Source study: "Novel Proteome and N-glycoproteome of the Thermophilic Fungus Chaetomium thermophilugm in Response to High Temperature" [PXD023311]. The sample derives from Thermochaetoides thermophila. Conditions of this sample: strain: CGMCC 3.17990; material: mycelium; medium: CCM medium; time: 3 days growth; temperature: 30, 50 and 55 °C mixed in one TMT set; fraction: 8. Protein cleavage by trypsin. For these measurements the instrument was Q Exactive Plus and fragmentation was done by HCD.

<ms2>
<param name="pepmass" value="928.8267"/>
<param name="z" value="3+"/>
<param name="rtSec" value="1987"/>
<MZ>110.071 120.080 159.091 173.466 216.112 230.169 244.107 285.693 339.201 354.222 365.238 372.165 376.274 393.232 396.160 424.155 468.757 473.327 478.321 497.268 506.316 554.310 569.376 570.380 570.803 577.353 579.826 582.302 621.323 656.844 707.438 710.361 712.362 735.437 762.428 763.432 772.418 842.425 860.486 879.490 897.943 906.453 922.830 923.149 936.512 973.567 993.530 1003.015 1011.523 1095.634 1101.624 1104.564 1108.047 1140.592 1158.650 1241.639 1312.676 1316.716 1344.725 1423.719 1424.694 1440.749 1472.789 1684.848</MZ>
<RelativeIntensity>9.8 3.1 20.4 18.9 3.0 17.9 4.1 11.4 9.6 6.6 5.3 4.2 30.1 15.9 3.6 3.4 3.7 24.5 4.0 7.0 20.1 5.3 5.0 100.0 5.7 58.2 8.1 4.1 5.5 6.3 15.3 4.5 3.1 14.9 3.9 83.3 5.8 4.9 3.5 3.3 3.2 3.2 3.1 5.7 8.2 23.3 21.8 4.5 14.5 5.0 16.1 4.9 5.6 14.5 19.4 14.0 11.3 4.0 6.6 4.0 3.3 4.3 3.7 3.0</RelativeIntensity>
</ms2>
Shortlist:
- (tmt)-YIAWPLQGWQATFGGGDHPPK(tmt) [0.99]
Formula: C127[13C]8H192N30[15N]2O32 | Calculated mass: 2783.4590 Da | Error: -0.2 ppm | Matched intensity: 91% | Bonds covered: 19 of 20 | Protein match: Glutathione S-transferase class-mu 26 kDa isozyme (P08515) | Residues: 198-218 | Organism: Schistosoma japonicum | Stretches of unproven order: G16-D17
Peak identities: y1 at 376.274, y2 at 473.327, y3 at 570.380, y3++ at 285.693, y4 at 707.438, y4++ at 354.222, y6 at 879.490, y7 at 936.512, y7++ at 468.757, y8 at 993.530, y8++ at 497.268, y9 at 1140.592, y9++ at 570.803, y10 at 1241.639, y10++ at 621.323, y11 at 1312.676, y11++ at 656.844, y12 at 1440.749, y14++ at 842.425, y15++ at 906.453, y17++ at 1011.523, y18++ at 1104.564, b1 at 393.232, b2 at 506.316, b3 at 577.353, b4 at 763.432, b5 at 860.486, b6 at 973.567, b7 at 1101.624, b8 at 1158.650, b9 at 1344.725, b10 at 1472.789, b18++ at 1108.047, y12-NH3 at 1423.719, y12-NH3++ at 712.362, y15-NH3++ at 897.943, y17-NH3++ at 1003.015, a1 at 365.238, a2 at 478.321, a4 at 735.437, precursor-H2O+++ at 922.830, precursor-NH3+++ at 923.149, GW-CO internal at 216.112, GW internal at 244.107, PLQ internal at 339.201, QGW internal at 372.165, PLQGW internal at 582.302, PLQGWQ internal at 710.361, Imm-H at 110.071, Imm-F at 120.080, Imm-W at 159.091, intact tag at 230.169